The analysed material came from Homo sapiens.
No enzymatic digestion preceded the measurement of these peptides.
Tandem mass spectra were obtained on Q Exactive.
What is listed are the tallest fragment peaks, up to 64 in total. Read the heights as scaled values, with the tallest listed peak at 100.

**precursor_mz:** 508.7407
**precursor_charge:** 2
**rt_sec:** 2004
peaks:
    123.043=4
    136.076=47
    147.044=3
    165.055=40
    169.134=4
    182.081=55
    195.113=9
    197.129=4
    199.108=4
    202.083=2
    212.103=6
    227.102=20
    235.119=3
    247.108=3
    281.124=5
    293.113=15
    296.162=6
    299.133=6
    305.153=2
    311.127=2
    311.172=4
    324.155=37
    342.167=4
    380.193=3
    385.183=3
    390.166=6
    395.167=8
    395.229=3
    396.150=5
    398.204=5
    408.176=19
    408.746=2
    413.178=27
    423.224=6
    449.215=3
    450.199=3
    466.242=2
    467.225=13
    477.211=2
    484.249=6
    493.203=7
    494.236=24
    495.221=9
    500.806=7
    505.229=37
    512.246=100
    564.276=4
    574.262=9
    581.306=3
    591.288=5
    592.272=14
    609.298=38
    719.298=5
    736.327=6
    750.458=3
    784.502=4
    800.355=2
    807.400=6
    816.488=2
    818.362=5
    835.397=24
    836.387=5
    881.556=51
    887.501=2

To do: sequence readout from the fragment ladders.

Precursor m/z 508.7407 at 2+ works out to 1015.467 Da neutral mass.

Beginning at water plus a proton (19.018), read the y ions from the C-terminus:
y1 182.081: +163.063 = Y
y2 311.127: +129.046 = E
y3 408.176: +97.049 = P
y4 505.229: +97.053 = P
Last y ion to MH+: 511.25 = an unassigned stretch

b ladder from the N-terminus, baseline proton = 1.007:
b2 197.129: +196.122 = a gap consistent with P + V
b3 311.172: +114.043 = N
b4 398.204: +87.032 = S
b5 512.246: +114.042 = N
b6 609.298: +97.052 = P
b8 835.397: +226.099 = a gap consistent with E + P
Interval from the last b ion to the full peptide (MH+ less H2O): 163.07 = Y

The steps fix [196.122]NSNPPEY, where a mass stands for residues that they leave open.

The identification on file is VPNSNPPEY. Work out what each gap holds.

196.122 Da is VP, whose residues add up to 196.121.
Whole peptide: calculated 1015.461 Da, measured 1015.467.

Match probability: 0.90
Competing matches: PVNSNPPEY (confidence 0.05)
Peak annotations (best match): b5+ at 512.246, y1+ at 182.081, Y immonium at 136.076, b6+ at 609.298, y4+ at 505.229, int(PPE) at 324.155, int(PNSN) at 413.178, b5-H2O+ at 494.236, b8+ at 835.397, int(PE) at 227.102, y3+ at 408.176, y2-H2O+ at 293.113, b6-NH3+ at 592.272, int(PP) at 195.113, b5-NH3+ at 495.221, a8+ at 807.400, y3-H2O+ at 390.166, int(PN) at 212.103, a5+ at 484.249, int(PNS) at 299.133, int(PNS-H2O) at 281.124, b8-NH3+ at 818.362, b4+ at 398.204, b6-H2O+ at 591.288, int(PE-CO) at 199.108, b2+ at 197.129, b3+ at 311.172, a2+ at 169.134, b4-H2O+ at 380.193, a6+ at 581.306, int(NS) at 202.083, y2+ at 311.127